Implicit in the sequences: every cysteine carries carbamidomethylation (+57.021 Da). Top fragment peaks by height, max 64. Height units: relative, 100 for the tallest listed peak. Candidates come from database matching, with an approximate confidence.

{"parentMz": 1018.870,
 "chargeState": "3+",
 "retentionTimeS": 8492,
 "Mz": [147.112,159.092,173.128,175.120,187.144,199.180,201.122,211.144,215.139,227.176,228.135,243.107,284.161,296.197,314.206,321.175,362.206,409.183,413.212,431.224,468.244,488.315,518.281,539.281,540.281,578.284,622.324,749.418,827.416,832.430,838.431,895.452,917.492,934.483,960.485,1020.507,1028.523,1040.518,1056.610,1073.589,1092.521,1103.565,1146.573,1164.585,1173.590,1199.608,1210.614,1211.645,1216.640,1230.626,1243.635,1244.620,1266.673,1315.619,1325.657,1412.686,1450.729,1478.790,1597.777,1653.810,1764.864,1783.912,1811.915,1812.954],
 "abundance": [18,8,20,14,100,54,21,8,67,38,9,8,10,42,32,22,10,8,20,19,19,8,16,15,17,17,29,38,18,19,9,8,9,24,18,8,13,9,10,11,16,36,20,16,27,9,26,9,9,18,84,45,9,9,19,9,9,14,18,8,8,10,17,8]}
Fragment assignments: 147.112 -> y1+ +K; 321.175 -> y3+ +SS; 468.244 -> y4+ +F; 539.281 -> y5+ +A; 749.418 -> y7+ +PL; 1146.573 -> y11+; 1243.635 -> y12+ +P; 622.324 -> y12++; 838.431 -> y15++ +RLY; 1173.590 -> y21++; 215.139 -> b2+ +TL; 362.206 -> b3+ +F; 895.452 -> b8+; 1164.585 -> y21-H2O++; 431.224 -> b4-H2O+; 187.144 -> a2+; 211.144 -> internal PL
Best hit: TLFSFLGEIEELRLYPPDNAPLAFSSK
Chance of being right: 99%
Elemental formula: C143H216N32O42
Monoisotopic mass: 3053.5750 Da
Explained intensity: 39%
Bonds covered: 12 of 26
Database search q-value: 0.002
Taxon: Homo sapiens
Measured neutral mass: 3053.588 Da
Residues whose order the peaks leave open: T1-L2, S4-L6, G7-E8, I9-L12, R13-Y15, P17-A20, P21-L22

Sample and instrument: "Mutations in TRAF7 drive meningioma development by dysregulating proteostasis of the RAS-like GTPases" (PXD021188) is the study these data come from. The biological material was derived from Homo sapiens. The sample: material: primary meningeal cells; extract: tryptic digest, total proteome. Protease for the digest: trypsin. MS/MS acquired on Q Exactive HF.